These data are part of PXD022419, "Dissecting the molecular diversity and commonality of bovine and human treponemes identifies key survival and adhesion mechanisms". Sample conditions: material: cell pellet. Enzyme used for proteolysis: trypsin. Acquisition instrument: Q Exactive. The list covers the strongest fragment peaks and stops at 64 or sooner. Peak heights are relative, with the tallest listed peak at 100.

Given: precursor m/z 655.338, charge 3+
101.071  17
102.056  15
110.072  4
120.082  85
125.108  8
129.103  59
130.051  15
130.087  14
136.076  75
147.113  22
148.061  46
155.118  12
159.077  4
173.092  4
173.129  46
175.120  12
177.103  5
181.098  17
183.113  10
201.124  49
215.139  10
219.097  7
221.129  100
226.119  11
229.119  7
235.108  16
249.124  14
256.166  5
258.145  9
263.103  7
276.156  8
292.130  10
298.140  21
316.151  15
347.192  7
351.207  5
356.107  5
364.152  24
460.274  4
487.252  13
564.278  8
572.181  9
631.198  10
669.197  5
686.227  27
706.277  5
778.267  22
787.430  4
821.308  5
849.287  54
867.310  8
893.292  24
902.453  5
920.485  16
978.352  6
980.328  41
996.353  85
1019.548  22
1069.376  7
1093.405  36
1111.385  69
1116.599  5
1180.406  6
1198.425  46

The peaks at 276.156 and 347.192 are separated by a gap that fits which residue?
The peaks are 71.036 apart, matching alanine (A) with residue mass 71.037.

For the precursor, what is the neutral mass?
By the relation M = (m/z − 1.00728) × 3, M is 1962.992 Da.

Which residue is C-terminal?
K, that is, lysine.

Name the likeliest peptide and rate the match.
TFDIGADKTIDGQAALAEK
Estimated probability: 0.99

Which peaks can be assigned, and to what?
ion	m/z
imm Q	101.071
imm E	102.056
imm F	120.082
y1-H2O	129.103
y1-NH3	130.087
y1	147.113
a2	221.129
b2	249.124
internal AAL	256.166
y2-H2O	258.145
y2	276.156
y3	347.192
b3	364.152
y4	460.274
y8	787.430
y9	902.453
y11	1116.599

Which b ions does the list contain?
b2 and b3.

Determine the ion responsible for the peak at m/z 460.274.
What appears at m/z 460.274 is y4, namely the last 4 residues (LAEK), charge 1+.

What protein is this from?
Phosphoenolpyruvate-protein phosphotransferase (ptsP, A0A0B7H0V0, Treponema phagedenis), residues 341 to 359.